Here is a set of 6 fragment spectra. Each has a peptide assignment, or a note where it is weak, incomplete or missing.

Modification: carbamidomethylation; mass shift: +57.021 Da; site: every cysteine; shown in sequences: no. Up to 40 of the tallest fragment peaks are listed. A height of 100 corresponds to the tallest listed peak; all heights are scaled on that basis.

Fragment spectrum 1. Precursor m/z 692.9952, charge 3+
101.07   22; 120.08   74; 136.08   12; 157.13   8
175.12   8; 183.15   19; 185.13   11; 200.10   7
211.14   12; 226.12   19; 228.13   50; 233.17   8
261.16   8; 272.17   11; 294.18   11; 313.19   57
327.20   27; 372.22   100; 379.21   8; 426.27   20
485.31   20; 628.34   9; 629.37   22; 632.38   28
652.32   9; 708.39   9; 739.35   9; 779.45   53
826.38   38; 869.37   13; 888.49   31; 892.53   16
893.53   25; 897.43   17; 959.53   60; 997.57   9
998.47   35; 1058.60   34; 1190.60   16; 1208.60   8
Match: N[Deamidated]GTDGIYFPLTASSCLFGR
Confidence: likely
Assigned peaks:
101.07   22 [none]; 120.08   74 [immonium F]; 136.08   12 [immonium Y]; 157.13   8 [none]
175.12   8 [y1]; 183.15   19 [none]; 185.13   11 [none]; 200.10   7 [none]
211.14   12 [none]; 226.12   19 [none]; 228.13   50 [none]; 233.17   8 [none]
261.16   8 [none]; 272.17   11 [none]; 294.18   11 [none]; 313.19   57 [none]
327.20   27 [none]; 372.22   100 [none]; 379.21   8 [y3]; 426.27   20 [none]
485.31   20 [none]; 628.34   9 [none]; 629.37   22 [none]; 632.38   28 [none]
652.32   9 [y5]; 708.39   9 [none]; 739.35   9 [y6]; 779.45   53 [none]
826.38   38 [y7]; 869.37   13 [b8]; 888.49   31 [none]; 892.53   16 [none]
893.53   25 [none]; 897.43   17 [y8]; 959.53   60 [none]; 997.57   9 [none]
998.47   35 [y9]; 1058.60   34 [none]; 1190.60   16 [y11-H2O]; 1208.60   8 [y11]

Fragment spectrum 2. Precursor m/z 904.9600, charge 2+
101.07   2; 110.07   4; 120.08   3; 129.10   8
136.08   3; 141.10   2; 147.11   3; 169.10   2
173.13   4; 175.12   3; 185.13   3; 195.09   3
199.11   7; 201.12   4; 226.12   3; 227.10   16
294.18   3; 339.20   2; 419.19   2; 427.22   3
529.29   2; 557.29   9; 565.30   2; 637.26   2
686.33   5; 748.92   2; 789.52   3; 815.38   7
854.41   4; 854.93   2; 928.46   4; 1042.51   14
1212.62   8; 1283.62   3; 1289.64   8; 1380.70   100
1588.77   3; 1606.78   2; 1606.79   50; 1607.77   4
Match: MRQLNINGDLYVGGMK
Confidence: unlikely
Assigned peaks:
101.07   2 [immonium Q]; 110.07   4 [none]; 120.08   3 [none]; 129.10   8 [y1-H2O]
136.08   3 [immonium Y]; 141.10   2 [none]; 147.11   3 [y1]; 169.10   2 [none]
173.13   4 [none]; 175.12   3 [none]; 185.13   3 [none]; 195.09   3 [none]
199.11   7 [none]; 201.12   4 [none]; 226.12   3 [none]; 227.10   16 [none]
294.18   3 [none]; 339.20   2 [none]; 419.19   2 [none]; 427.22   3 [none]
529.29   2 [b4]; 557.29   9 [none]; 565.30   2 [none]; 637.26   2 [none]
686.33   5 [none]; 748.92   2 [none]; 789.52   3 [none]; 815.38   7 [none]
854.41   4 [none]; 854.93   2 [none]; 928.46   4 [none]; 1042.51   14 [b9]
1212.62   8 [none]; 1283.62   3 [none]; 1289.64   8 [none]; 1380.70   100 [none]
1588.77   3 [none]; 1606.78   2 [none]; 1606.79   50 [none]; 1607.77   4 [none]

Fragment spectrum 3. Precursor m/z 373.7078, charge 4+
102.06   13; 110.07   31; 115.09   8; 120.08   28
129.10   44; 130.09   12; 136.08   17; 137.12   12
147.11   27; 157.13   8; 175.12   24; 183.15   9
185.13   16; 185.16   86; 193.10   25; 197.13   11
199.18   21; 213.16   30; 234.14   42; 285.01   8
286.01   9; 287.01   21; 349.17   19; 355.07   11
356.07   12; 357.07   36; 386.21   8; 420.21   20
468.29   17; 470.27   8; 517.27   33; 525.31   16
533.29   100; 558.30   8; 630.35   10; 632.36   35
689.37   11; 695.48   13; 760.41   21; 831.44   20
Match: none found

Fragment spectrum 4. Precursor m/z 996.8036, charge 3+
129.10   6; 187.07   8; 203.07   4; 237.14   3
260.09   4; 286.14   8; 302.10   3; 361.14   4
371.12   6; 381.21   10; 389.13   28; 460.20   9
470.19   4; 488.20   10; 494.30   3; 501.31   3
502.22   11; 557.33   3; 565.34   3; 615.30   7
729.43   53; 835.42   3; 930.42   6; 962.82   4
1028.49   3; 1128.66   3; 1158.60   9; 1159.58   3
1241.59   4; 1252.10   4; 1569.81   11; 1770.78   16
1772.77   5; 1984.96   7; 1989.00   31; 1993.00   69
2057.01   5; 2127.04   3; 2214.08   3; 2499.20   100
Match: SDGEVPSTSAASAQEPGAEEKNDPPFQLK at M+2
Confidence: probable
Formula: C126H196N34O50
Share of listed intensity explained: 58%
Stretches of unproven order: S1-D2, P6-T8, S12-E15, P16-D23, P24-K29
Assigned peaks:
129.10   6 [y1-H2O]; 187.07   8 [internal GE]; 203.07   4 [b2]; 237.14   3 [none]
260.09   4 [b3]; 286.14   8 [internal GEV]; 302.10   3 [internal DGE]; 361.14   4 [a4]
371.12   6 [b4-H2O]; 381.21   10 [none]; 389.13   28 [b4]; 460.20   9 [a5]
470.19   4 [b5-H2O]; 488.20   10 [b5]; 494.30   3 [none]; 501.31   3 [none]
502.22   11 [none]; 557.33   3 [none]; 565.34   3 [none]; 615.30   7 [none]
729.43   53 [y6]; 835.42   3 [none]; 930.42   6 [none]; 962.82   4 [none]
1028.49   3 [none]; 1128.66   3 [none]; 1158.60   9 [none]; 1159.58   3 [none]
1241.59   4 [y24-NH3++]; 1252.10   4 [none]; 1569.81   11 [y14]; 1770.78   16 [none]
1772.77   5 [none]; 1984.96   7 [y18]; 1989.00   31 [none]; 1993.00   69 [none]
2057.01   5 [none]; 2127.04   3 [y20]; 2214.08   3 [y21]; 2499.20   100 [y24]

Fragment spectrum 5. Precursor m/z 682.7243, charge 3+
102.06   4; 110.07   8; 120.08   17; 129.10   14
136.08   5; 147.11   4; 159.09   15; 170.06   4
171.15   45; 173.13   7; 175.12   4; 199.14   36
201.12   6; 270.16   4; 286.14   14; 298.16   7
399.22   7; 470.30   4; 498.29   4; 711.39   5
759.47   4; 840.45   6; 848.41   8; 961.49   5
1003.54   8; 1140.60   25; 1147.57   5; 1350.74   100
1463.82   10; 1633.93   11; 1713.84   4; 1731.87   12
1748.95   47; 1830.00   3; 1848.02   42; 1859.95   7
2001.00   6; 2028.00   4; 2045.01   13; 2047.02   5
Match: VVVN[Deamidated]GLIPIHEDASLLISR
Confidence: probable
Formula: C92H156N24O28
Precursor error: -0.5 ppm
Share of listed intensity explained: 71%
Stretches of unproven order: G5-L6, P8-I9, E11-D12, A13-S18
Assigned peaks:
102.06   4 [immonium E]; 110.07   8 [immonium H]; 120.08   17 [none]; 129.10   14 [none]
136.08   5 [none]; 147.11   4 [none]; 159.09   15 [none]; 170.06   4 [none]
171.15   45 [a2]; 173.13   7 [internal SL-CO]; 175.12   4 [y1]; 199.14   36 [b2]
201.12   6 [internal SL]; 270.16   4 [none]; 286.14   14 [internal N[Deamidated]GL]; 298.16   7 [none]
399.22   7 [internal N[Deamidated]GLI]; 470.30   4 [none]; 498.29   4 [none]; 711.39   5 [none]
759.47   4 [y7]; 840.45   6 [none]; 848.41   8 [none]; 961.49   5 [none]
1003.54   8 [y9]; 1140.60   25 [y10]; 1147.57   5 [none]; 1350.74   100 [y12]
1463.82   10 [y13]; 1633.93   11 [y15]; 1713.84   4 [none]; 1731.87   12 [none]
1748.95   47 [y16]; 1830.00   3 [y17-H2O]; 1848.02   42 [y17]; 1859.95   7 [none]
2001.00   6 [none]; 2028.00   4 [none]; 2045.01   13 [none]; 2047.02   5 [none]

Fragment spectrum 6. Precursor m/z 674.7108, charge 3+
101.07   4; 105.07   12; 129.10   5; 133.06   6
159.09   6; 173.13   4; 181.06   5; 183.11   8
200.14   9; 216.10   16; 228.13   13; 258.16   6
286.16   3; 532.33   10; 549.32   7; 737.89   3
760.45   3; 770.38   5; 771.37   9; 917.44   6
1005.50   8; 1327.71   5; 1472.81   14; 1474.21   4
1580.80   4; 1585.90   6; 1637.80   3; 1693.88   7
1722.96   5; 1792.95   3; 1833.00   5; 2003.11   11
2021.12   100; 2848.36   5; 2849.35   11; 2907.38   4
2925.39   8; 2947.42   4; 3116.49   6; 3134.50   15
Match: VAQHLPLKEGSTEVPLFR at M+1
Confidence: probable
Formula: C92H149N25O26
Share of listed intensity explained: 41%
Stretches of unproven order: V1-Q3, P6-V14, P15-R18
Assigned peaks:
101.07   4 [immonium Q]; 105.07   12 [none]; 129.10   5 [none]; 133.06   6 [none]
159.09   6 [none]; 173.13   4 [none]; 181.06   5 [none]; 183.11   8 [none]
200.14   9 [none]; 216.10   16 [none]; 228.13   13 [none]; 258.16   6 [none]
286.16   3 [none]; 532.33   10 [y4]; 549.32   7 [b5]; 737.89   3 [none]
760.45   3 [none]; 770.38   5 [none]; 771.37   9 [none]; 917.44   6 [none]
1005.50   8 [none]; 1327.71   5 [none]; 1472.81   14 [y13]; 1474.21   4 [none]
1580.80   4 [none]; 1585.90   6 [y14]; 1637.80   3 [none]; 1693.88   7 [none]
1722.96   5 [y15]; 1792.95   3 [none]; 1833.00   5 [y16-H2O]; 2003.11   11 [none]
2021.12   100 [precursor]; 2848.36   5 [none]; 2849.35   11 [none]; 2907.38   4 [none]
2925.39   8 [none]; 2947.42   4 [none]; 3116.49   6 [none]; 3134.50   15 [none]

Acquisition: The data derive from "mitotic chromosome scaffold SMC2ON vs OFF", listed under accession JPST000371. Source species: Gallus gallus. Protease: trypsin. Tandem mass spectra were obtained on LTQ Orbitrap Velos.